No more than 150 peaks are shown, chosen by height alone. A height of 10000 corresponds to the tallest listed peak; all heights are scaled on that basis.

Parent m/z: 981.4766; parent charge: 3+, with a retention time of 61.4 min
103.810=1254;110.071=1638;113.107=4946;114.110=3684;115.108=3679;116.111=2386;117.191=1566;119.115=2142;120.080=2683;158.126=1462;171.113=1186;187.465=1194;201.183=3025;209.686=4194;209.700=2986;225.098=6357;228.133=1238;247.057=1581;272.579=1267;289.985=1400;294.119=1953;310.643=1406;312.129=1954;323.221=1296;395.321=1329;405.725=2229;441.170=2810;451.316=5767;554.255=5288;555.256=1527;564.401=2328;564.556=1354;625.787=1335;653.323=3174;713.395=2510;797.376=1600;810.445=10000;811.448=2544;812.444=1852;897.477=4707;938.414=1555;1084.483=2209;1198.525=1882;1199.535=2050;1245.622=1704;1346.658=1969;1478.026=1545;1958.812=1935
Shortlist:
* SHSEIVSGTGENIGEVTSGGFSPC(mmts)LK(itraq8) (0.99)
Mods: methylthio (MMTS) blocking on C24 and an iTRAQ 8-plex tag on K26
Elemental formula: C117[13C]7H200N33[15N]O44S2
Calculated mass: 2941.4104 Da
Error: -0.8 ppm
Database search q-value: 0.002
Precursor neutral mass: 2941.408 Da
Order not shown by the fragments: S1-H2, S7-G8, T9-E11, I13-V16, S18-F21
What each peak is:
  451.316 y1
  564.401 y2
  713.395 y3
  810.445 y4
  405.725 y4 2+
  897.477 y5
  1245.622 y9
  1346.658 y10
  225.098 b2
  312.129 b3
  441.170 b4
  554.255 b5
  653.323 b6
  797.376 b8
  1084.483 b11
  1198.525 b12
  294.119 b3-H2O
  171.113 internal IG
  228.133 internal NI
  247.057 internal PC(mmts)
  110.071 H immonium
  113.107 tag reporter
  114.110 tag reporter
  115.108 tag reporter
  116.111 tag reporter
  119.115 tag reporter
  555.256 b5 isotope
  811.448 y4 isotope
  812.444 y4 2nd isotope
  1199.535 b12 isotope

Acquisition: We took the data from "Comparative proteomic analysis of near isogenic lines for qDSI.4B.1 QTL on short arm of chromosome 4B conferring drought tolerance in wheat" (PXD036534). The sample is from Triticum aestivum. Flag leaf protein extracted in SDS buffer, chloroform/methanol precipitated, trypsin digested, reduced/alkylated (TCEP/MMTS), iTRAQ 8-plex labelled and pooled; high-pH C18 fractionation into 12 fractions; nanoLC C18 on Q Exactive HF, data-dependent MS/MS. The sample: strain: near-isogenic line pair qDSI.4B.1-8; material: flag leaf; time: 7 days after anthesis; fraction: 8. The protease here was trypsin. What were the spectra measured on? Q Exactive HF.